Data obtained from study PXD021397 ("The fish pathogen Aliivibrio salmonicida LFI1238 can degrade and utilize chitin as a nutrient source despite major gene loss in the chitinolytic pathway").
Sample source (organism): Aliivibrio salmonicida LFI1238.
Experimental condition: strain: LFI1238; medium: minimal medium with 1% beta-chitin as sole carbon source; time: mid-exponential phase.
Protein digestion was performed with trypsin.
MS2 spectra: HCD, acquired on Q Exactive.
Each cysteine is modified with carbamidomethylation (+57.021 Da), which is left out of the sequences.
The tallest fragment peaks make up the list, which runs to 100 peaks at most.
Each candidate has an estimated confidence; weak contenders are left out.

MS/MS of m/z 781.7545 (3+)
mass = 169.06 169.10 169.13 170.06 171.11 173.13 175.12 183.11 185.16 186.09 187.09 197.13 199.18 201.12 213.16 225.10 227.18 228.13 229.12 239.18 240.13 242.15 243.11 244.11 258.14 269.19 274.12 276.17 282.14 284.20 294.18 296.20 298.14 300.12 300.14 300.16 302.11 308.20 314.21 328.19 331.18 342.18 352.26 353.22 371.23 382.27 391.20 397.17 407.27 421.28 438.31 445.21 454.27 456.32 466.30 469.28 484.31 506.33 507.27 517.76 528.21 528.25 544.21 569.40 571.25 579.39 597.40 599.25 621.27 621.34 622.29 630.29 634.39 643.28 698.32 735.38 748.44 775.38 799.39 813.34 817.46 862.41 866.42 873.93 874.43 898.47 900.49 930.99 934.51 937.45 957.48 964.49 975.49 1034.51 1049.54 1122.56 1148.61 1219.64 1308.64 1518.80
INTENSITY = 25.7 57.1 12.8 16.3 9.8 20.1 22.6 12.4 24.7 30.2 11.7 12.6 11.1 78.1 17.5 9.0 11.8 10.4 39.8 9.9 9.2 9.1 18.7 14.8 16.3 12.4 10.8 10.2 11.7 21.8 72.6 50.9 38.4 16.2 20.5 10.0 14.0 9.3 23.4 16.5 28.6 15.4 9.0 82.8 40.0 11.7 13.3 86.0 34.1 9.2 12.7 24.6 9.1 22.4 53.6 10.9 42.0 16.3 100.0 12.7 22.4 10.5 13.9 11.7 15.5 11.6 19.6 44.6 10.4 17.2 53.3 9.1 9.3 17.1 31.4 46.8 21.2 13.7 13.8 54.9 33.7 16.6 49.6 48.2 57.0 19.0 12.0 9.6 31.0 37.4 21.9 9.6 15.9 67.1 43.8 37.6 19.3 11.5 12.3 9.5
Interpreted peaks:
- 294.18: y2
- 407.27: y3
- 506.33: y4
- 634.39: y5
- 748.44: y6
- 934.51: y7
- 1049.54: y8
- 1148.61: y9
- 1219.64: y10
- 873.93: y15^2
- 201.12: b2
- 314.21: b3
- 484.31: b5
- 597.40: b6
- 276.17: y2-H2O
- 183.11: b2-H2O
- 296.20: b3-H2O
- 466.30: b5-H2O
- 579.39: b6-H2O
- 173.13: a2
- 456.32: a5
- 569.40: a6
- 282.14: int(PPS)
- 284.20: int(LLG)
- 300.12: int(PSD)
- 308.20: int(IPP)
- 342.18: int(NQV)
- 371.23: int(SLLG)
- 397.17: int(PPSD)
- 528.21: int(PPSDM)
- 544.21: int(DWNQ)
- 599.25: int(PPSDMA)
- 874.43: y15^2 13C
Likeliest peptide: ISLLGIPPSDMAVDWNQVIFK
Match confidence: 98%
PTMs: none
Monoisotopic mass: 2342.2344 Da
Matched intensity: 40%
Cleavages seen: 13 of 20
Taxon: Aliivibrio salmonicida
Measured neutral mass: 2342.242 Da
Residues whose order the peaks leave open: I1-S2, L4-G5, P7-M11, F20-K21